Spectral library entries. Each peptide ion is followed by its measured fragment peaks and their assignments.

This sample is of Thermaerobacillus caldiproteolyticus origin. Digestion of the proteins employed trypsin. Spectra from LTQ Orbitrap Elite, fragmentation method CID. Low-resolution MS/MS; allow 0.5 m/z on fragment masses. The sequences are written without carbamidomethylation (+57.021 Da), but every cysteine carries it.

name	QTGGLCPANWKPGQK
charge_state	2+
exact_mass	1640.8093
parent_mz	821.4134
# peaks
pic 1214.6 intensité 2 "b11 M+1"
pic 1213.7 intensité 5 "b11"
pic 1196.6 intensité 5
pic 1195.6 intensité 6 "b11-H2O"
pic 1186.6 intensité 6 "y10 M+1"
pic 1185.6 intensité 10 "y10"
pic 1179.6 intensité 3
pic 1085.6 intensité 2 "b10"
pic 1069.7 intensité 9
pic 1068.5 intensité 23 "b10-NH3"
pic 1050.5 intensité 2
pic 1026.6 intensité 17 "y9 M+1"
pic 1025.6 intensité 44 "y9"
pic 1023.2 intensité 2
pic 1007.4 intensité 3
pic 928.7 intensité 2 "y8"
pic 882.3 intensité 3 "b9-NH3"
pic 879.4 intensité 3
pic 857.6 intensité 8 "y7"
pic 814.2 intensité 2
pic 813.6 intensité 8
pic 812.9 intensité 100
pic 812.2 intensité 19 "parent-H2O²⁺"
pic 805.3 intensité 4
pic 804.4 intensité 29
pic 803.5 intensité 58
pic 795.1 intensité 2
pic 790.8 intensité 2
pic 789.2 intensité 22
pic 788.3 intensité 8
pic 787.6 intensité 4
pic 786.4 intensité 5
pic 785.4 intensité 5 "b8"
pic 779.7 intensité 5
pic 778.5 intensité 13
pic 777.4 intensité 4
pic 776.3 intensité 3
pic 772.1 intensité 2
pic 768.4 intensité 7
pic 767.5 intensité 8 "b8-H2O"
pic 764.4 intensité 7
pic 758.2 intensité 5
pic 757.4 intensité 13 "y14²⁺ or a8"
pic 748.7 intensité 10 "y14-H2O²⁺ or b14²⁺"
pic 747.5 intensité 2
pic 746.3 intensité 4
pic 744.6 intensité 2 "y6 M+1"
pic 743.4 intensité 7 "y6"
pic 740.5 intensité 3
pic 739.5 intensité 3
pic 718.6 intensité 2
pic 716.3 intensité 10
pic 708.6 intensité 3
pic 706.9 intensité 12 "y13²⁺"
pic 706.2 intensité 2
pic 694.3 intensité 6
pic 693.5 intensité 6
pic 692.4 intensité 3
pic 690.3 intensité 2
pic 675.3 intensité 4
pic 657.3 intensité 3
pic 647.3 intensité 3
pic 629.3 intensité 2
pic 617.3 intensité 4 "b6"
pic 605.4 intensité 2
pic 600.2 intensité 10 "b6-NH3"
pic 599.2 intensité 3
pic 597.3 intensité 4
pic 594.2 intensité 5
pic 593.3 intensité 11 "y10²⁺"
pic 584.5 intensité 4
pic 583.3 intensité 2
pic 582.1 intensité 3
pic 580.3 intensité 4
pic 562.2 intensité 4
pic 560.2 intensité 2
pic 557.4 intensité 10 "y5"
pic 548.2 intensité 4
pic 547.2 intensité 3
pic 544.2 intensité 2
pic 539.2 intensité 3
pic 530.2 intensité 8
pic 529.2 intensité 38
pic 513.3 intensité 3
pic 512.2 intensité 9
pic 509.2 intensité 4
pic 474.3 intensité 3
pic 472.2 intensité 3
pic 457.2 intensité 7 "b5"
pic 441.2 intensité 3 "b5-NH3 M+1"
pic 440.2 intensité 9 "b5-NH3"
pic 430.2 intensité 5 "y4 M+1"
pic 429.2 intensité 33 "y4"
pic 416.3 intensité 2
pic 415.3 intensité 3
pic 412.2 intensité 9 "y4-NH3"
pic 411.2 intensité 3
pic 332.2 intensité 3 "y3"
pic 327.1 intensité 5 "b4-NH3"
pic 283.0 intensité 4
Confidence in the match: very strong, 99%

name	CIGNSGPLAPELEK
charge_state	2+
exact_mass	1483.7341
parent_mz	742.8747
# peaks
pic 1212.7 intensité 17 "y12 M+1"
pic 1211.7 intensité 31 "y12"
pic 1194.6 intensité 9 "y12-NH3"
pic 1154.7 intensité 7 "y11"
pic 1114.5 intensité 7
pic 1094.4 intensité 5
pic 1086.6 intensité 15
pic 1058.7 intensité 7
pic 1041.6 intensité 11 "y10 M+1"
pic 1040.6 intensité 29 "y10"
pic 1023.1 intensité 5
pic 1013.6 intensité 6
pic 1001.5 intensité 9
pic 954.6 intensité 14 "y9 M+1"
pic 953.5 intensité 29 "y9"
pic 900.0 intensité 5
pic 897.5 intensité 10 "y8 M+1"
pic 896.5 intensité 22 "y8"
pic 888.4 intensité 9
pic 871.4 intensité 6 "b9 M+1"
pic 870.4 intensité 19 "b9"
pic 865.0 intensité 6
pic 864.3 intensité 6
pic 860.4 intensité 6
pic 854.4 intensité 15 "b9-NH3 M+1"
pic 853.4 intensité 44 "b9-NH3"
pic 852.4 intensité 15 "b9-H2O"
pic 843.6 intensité 6
pic 842.5 intensité 6
pic 827.2 intensité 7
pic 791.5 intensité 7
pic 782.3 intensité 10 "b8-NH3"
pic 734.4 intensité 16
pic 733.6 intensité 47 "parent-H2O²⁺"
pic 732.8 intensité 11
pic 731.5 intensité 12
pic 730.8 intensité 14
pic 727.8 intensité 10
pic 726.3 intensité 15
pic 725.4 intensité 58
pic 724.5 intensité 32
pic 723.1 intensité 5
pic 722.0 intensité 9
pic 721.3 intensité 6
pic 720.3 intensité 15
pic 717.1 intensité 6
pic 716.4 intensité 9
pic 715.5 intensité 5
pic 714.4 intensité 5
pic 712.3 intensité 5
pic 711.4 intensité 9
pic 710.4 intensité 9
pic 707.4 intensité 11
pic 706.4 intensité 5
pic 699.8 intensité 17
pic 698.4 intensité 9
pic 696.5 intensité 5
pic 694.2 intensité 11
pic 693.1 intensité 9
pic 690.5 intensité 8
pic 689.6 intensité 10
pic 688.3 intensité 17
pic 687.4 intensité 7 "y6 M+1"
pic 686.4 intensité 32 "y6"
pic 679.3 intensité 11
pic 678.5 intensité 11
pic 670.1 intensité 6
pic 669.3 intensité 6
pic 667.3 intensité 5
pic 656.2 intensité 5
pic 650.5 intensité 6
pic 647.6 intensité 8
pic 643.1 intensité 10
pic 641.7 intensité 5
pic 636.1 intensité 8
pic 629.8 intensité 5
pic 621.9 intensité 6
pic 616.4 intensité 22 "y5 M+1"
pic 615.3 intensité 100 "y5"
pic 607.3 intensité 6
pic 599.2 intensité 5
pic 597.4 intensité 10 "y5-H2O or y12-H2O²⁺"
pic 596.4 intensité 5
pic 589.2 intensité 5 "b6"
pic 586.6 intensité 6
pic 580.3 intensité 5
pic 579.3 intensité 5
pic 572.2 intensité 5 "b6-NH3"
pic 532.2 intensité 18 "b5"
pic 515.1 intensité 5
pic 514.1 intensité 5
pic 499.3 intensité 7
pic 484.2 intensité 6
pic 481.2 intensité 6
pic 466.2 intensité 6
pic 445.1 intensité 7
pic 411.1 intensité 5
pic 315.1 intensité 5
pic 274.2 intensité 6 "b2"
pic 246.0 intensité 10
Confidence in the match: very strong, 99%